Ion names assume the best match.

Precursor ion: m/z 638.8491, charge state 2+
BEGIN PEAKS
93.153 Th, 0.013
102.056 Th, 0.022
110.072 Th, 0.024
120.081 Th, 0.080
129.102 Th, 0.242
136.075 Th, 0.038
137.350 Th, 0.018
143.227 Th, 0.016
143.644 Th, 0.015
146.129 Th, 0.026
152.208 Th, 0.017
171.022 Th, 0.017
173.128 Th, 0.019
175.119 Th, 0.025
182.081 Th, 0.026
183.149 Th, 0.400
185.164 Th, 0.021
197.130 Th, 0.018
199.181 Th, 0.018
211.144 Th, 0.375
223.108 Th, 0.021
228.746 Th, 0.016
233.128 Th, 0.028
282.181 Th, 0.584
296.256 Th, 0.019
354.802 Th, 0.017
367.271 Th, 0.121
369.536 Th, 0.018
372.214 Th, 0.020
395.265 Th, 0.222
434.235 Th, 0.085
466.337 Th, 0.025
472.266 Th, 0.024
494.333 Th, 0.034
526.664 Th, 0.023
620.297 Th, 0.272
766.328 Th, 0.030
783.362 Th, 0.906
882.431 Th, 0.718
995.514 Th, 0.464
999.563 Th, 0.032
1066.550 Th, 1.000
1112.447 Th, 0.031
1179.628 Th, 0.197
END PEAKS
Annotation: 175.119 y1 +R | 434.235 y4 +ATS | 620.297 y6 +GE | 783.362 y7 +Y | 882.431 y8 +V | 995.514 y9 +L | 1066.550 y10 +A | 1179.628 y11 +L | 211.144 b2 +PL | 282.181 b3 +A | 395.265 b4 +L | 494.333 b5 +V | 183.149 a2 | 367.271 a4 | 466.337 a5 | 102.056 immonium E | 136.075 immonium Y
ID: PLALVYGEATSR - 0.99
Modified residues: none | Monoisotopic mass: 1275.6823 Da | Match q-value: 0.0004 | Species: Bos taurus | Observed mass: 1275.684 Da | Order not fixed by the main ion series: G7-E8, A9-S11

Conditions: In terms of species, the sample is from Homo sapiens. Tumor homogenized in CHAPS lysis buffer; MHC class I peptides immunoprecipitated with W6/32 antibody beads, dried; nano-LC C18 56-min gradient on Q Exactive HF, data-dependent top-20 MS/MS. Experimental condition: material: ovarian tumor tissue; clinical group: high-grade serous ovarian carcinoma; extract: MHC class I immunoprecipitated peptides (W6/32). Digestion enzyme: none used. Data acquired on Q Exactive HF.